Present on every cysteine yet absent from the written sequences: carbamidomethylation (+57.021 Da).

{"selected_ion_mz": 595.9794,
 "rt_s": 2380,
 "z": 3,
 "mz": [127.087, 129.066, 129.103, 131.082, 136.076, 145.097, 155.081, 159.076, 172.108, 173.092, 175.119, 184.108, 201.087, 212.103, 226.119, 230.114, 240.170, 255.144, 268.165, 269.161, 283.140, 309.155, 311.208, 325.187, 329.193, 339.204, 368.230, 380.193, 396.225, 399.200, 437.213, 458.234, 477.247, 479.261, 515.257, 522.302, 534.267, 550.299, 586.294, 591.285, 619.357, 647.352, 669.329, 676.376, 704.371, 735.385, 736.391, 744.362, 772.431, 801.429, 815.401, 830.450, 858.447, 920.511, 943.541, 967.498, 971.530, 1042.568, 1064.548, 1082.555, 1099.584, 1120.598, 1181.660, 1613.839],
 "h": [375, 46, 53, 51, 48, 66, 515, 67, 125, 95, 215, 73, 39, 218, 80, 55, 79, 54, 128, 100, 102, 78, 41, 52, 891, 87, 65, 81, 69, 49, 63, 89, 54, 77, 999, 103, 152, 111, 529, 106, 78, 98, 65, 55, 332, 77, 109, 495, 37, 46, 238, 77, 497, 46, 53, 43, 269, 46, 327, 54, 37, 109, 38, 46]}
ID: GPPGPQGLPGLAGTAGEPGR
Assignment confidence: 98%
Alternative assignments: none close
Modifications: none; Theoretical neutral mass: 1784.9169 Da; Source protein: Collagen type III alpha 1 chain (COL3A1, A0A8C0MYN9); Position in protein: 993-1012
Matched peaks:
mz,ion
515.257,y5
329.193,y3
586.294,y6
155.081,b2
858.447,b10
744.362,y8
127.087,a2
704.371,b8
1064.548,y12-H2O
971.530,b11
815.401,y9
212.103,int. AGT-H2O
175.119,y1
534.267,b6
268.165,int. GLP
550.299,int. PGPQGL
591.285,b7
283.140,int. GPQ
173.092,int. TA
458.234,y4
339.204,int. PGLA
380.193,int. PGPQ
226.119,int. PQ
309.155,b4
830.450,a10
396.225,int. PQGL
159.076,int. GT
145.097,int. TA-CO
669.329,y7-H2O
437.213,int. PGPQG
676.376,a8
230.114,int. AGT
1082.555,y12
477.247,int. PPGPQ
943.541,a11
325.187,int. GLPG
131.082,int. GT-CO
399.200,y9-H2O^2
801.429,b9
1042.568,b12
1613.839,y18-H2O
129.066,int. AG
967.498,y11-H2O
1099.584,b13

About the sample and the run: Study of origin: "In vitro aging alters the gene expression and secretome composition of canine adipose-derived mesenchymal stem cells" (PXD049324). Sample from Canis lupus familiaris. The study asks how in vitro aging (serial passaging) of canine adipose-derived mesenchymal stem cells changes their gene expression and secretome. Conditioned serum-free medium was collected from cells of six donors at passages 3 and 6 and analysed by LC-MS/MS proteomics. Recorded for this sample: strain: adipose-derived mesenchymal stem cells; material: secretome (conditioned culture medium); health: healthy donor; medium: serum-free DMEM low glucose, 48 h; extract: TCA/deoxycholate protein precipitation, trypsin digest. The proteins underwent trypsin digestion. MS/MS acquired on Q Exactive Plus.